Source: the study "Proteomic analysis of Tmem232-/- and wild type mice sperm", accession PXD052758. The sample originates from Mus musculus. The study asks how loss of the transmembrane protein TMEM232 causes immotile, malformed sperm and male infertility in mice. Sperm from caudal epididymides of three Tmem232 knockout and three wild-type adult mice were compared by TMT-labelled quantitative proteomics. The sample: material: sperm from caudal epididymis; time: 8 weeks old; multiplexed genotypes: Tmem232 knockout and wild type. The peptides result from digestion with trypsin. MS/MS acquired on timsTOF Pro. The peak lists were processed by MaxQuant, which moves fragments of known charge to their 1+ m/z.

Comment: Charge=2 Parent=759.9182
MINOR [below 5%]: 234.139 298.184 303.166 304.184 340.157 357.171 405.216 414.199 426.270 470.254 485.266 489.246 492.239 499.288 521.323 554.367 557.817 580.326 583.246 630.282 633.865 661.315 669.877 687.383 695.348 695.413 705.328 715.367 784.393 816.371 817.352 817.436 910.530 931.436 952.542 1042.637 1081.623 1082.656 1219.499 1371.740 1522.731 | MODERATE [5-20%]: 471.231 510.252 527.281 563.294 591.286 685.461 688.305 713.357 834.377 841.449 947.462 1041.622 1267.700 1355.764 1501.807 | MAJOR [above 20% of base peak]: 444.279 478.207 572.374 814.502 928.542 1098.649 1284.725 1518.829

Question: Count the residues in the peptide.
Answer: Residues: 13.

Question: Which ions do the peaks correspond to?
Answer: 444.279 y4; 572.374 y5 +K; 685.461 y6 +L; 814.502 y7 +E; 928.542 y8 +N; 1041.622 y9 +L; 521.323 y9(2+); 1098.649 y10 +G; 1284.725 y11 +W; 1355.764 y12 +A; 478.207 b4; 591.286 b5 +L; 705.328 b6 +N; 834.377 b7 +E; 947.462 b8 +L; 426.270 y4-18; 554.367 y5-18; 910.530 y8-18; 1081.623 y10-17; 633.865 y11-18(2+); 669.877 y12-17(2+); 688.305 b6-17; 816.371 b7-18; 817.352 b7-17; 563.294 a5; 1518.829 prec; 414.199 int(GLNE); 471.231 int(WGLN)

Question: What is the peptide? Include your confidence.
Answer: {"YAWGLNELKPISK": "confident, 99%"}

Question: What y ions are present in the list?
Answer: y4, y5, y6, y7, y8, y9, y10, y11 and y12.

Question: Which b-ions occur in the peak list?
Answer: b4, b5, b6, b7 and b8.

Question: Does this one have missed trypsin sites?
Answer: No missed cleavages.

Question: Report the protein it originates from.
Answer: Mannosyl-oligosaccharide 1,2-alpha-mannosidase IA (Man1a1, P45700), residues 215 to 227; the same sequence is also encoded elsewhere (other genes: 1).